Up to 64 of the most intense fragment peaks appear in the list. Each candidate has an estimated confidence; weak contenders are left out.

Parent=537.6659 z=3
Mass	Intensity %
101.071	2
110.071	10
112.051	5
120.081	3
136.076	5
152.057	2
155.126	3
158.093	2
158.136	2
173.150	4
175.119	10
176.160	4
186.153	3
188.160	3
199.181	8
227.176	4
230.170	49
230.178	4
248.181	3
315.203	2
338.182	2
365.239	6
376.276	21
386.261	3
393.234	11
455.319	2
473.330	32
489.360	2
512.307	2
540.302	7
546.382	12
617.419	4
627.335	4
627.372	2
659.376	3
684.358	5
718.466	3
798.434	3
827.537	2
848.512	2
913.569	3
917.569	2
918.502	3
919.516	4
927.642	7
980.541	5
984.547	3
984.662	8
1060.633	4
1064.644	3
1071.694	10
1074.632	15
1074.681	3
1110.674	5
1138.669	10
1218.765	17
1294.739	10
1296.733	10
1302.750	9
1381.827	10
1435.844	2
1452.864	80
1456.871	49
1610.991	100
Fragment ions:
376.276: y1 +K(+229.16)
473.330: y2 +P
927.642: y4 +PK(+229.16)
984.662: y5 +G
1071.694: y6 +S
1218.765: y7 +F
393.234: b1 +(+229.16)-Y
540.302: b2 +F
627.335: b3 +S
684.358: b4 +G
1138.669: b6 +PK(+229.16)
455.319: y2-H2O
365.239: a1
512.307: a2
1110.674: a6
1610.991: p
120.081: imm(F)
136.076: imm(Y)
230.170: whole tag
Possible sequences: {"(+229.16)-YFSGPK(+229.16)PK(+229.16)": "99%"}
Modified residues: a TMT 6/10/11-plex tag on the N-terminus, a TMT 6/10/11-plex tag on K6 and a TMT 6/10/11-plex tag on K8 | Chemical formula: C69[13C]12H126N13[15N]3O17 | Calculated mass: 1609.9800 Da | Backbone bonds with an ion: 6 of 7 | Protein match: Polyunsaturated fatty acid lipoxygenase ALOX12 (ALOX12, P18054) | Species: Homo sapiens | Observed mass: 1609.976 Da

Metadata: The sample under study is from Homo sapiens. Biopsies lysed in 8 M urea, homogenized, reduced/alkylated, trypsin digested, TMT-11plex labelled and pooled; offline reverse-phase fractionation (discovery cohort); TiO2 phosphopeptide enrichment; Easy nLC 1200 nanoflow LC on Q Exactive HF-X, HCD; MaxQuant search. Recorded for this sample: material: esophageal biopsy; multiplexed: Barrett's esophagus, paired adjacent normal and non-Barrett's control biopsies. Protease for the digest: trypsin. Mass spectrometer: Q Exactive HF-X. The software merged each recognised isotope cluster into one peak at charge 1.